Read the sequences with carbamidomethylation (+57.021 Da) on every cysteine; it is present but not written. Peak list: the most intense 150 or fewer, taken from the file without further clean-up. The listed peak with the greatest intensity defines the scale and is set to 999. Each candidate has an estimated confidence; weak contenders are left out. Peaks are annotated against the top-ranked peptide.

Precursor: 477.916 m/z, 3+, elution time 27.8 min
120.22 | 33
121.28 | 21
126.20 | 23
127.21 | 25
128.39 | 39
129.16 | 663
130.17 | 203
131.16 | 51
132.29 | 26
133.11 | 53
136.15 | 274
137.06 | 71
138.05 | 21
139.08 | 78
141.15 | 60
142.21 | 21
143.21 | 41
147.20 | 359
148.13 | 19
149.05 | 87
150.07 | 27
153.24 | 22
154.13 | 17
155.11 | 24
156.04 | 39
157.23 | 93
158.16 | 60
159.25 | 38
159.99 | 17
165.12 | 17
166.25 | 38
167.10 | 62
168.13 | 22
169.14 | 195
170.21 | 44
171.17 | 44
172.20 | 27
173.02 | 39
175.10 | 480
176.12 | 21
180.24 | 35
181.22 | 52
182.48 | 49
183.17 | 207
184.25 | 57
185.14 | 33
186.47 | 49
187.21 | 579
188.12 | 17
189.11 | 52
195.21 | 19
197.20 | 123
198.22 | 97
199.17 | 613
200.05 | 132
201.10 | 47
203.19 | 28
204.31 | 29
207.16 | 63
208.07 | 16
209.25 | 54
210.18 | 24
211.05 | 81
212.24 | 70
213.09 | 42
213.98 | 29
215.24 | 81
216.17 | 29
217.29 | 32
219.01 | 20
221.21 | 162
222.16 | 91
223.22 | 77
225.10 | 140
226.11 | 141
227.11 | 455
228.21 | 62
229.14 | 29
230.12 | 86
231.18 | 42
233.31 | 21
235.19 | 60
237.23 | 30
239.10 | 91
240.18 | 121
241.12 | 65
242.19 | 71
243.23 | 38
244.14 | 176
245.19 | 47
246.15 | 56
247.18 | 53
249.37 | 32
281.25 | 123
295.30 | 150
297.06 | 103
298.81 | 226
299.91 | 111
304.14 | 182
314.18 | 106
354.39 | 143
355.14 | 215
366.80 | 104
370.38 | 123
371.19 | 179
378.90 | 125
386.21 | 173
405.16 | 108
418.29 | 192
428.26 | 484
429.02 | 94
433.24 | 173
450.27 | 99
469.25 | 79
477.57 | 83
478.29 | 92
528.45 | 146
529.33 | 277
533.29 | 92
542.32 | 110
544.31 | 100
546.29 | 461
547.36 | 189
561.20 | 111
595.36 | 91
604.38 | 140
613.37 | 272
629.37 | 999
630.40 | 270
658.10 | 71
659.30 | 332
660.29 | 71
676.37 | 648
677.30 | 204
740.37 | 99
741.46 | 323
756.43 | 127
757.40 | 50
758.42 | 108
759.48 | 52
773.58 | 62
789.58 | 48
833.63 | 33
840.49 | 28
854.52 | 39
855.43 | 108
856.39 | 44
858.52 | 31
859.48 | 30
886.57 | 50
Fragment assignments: y1 +R 175.10 | y3 +KD 418.29 | y4 +Q 546.29 | y5 +I 659.30 | y6 +P 756.43 | y6++ 378.90 | b2 +RF 304.14 | b3 +E 433.24 | b4 +Q 561.20 | b4++ 281.25 | b5 +D 676.37 | b10++ 629.37 | a1 129.16 | a4 533.29 | y4 13C 547.36 | y5 13C 660.29 | b5 13C 677.30 | y6 13C 757.40
Assignment: RFEQDPIQKDR
Certainty: 99%
Competing matches: none
Modifications: none
Molecular formula: C61H98N20O20
Matched intensity: 30%
Bond coverage: 8 of 10
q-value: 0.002

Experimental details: The sample derives from Flavobacterium sp. 316. Cultures in Minimal A medium (glucose) with 1.4 mM or 50 µM KH2PO4, harvested mid-exponential (~18 h); tryptic peptides, nanoLC reversed phase C18 (PepMap), Orbitrap Fusion, HCD with ion trap MS2, label-free quantification (MaxQuant). Experimental condition: strain: DSM2064 (UW101); treatment: phosphate replete; dose: 1.4 mM KH2PO4; medium: Minimal A medium with glucose. Cleavage enzyme: trypsin. Mass spectrometer: Orbitrap Fusion ETD. MS2 resolution: low (0.5 m/z tolerance).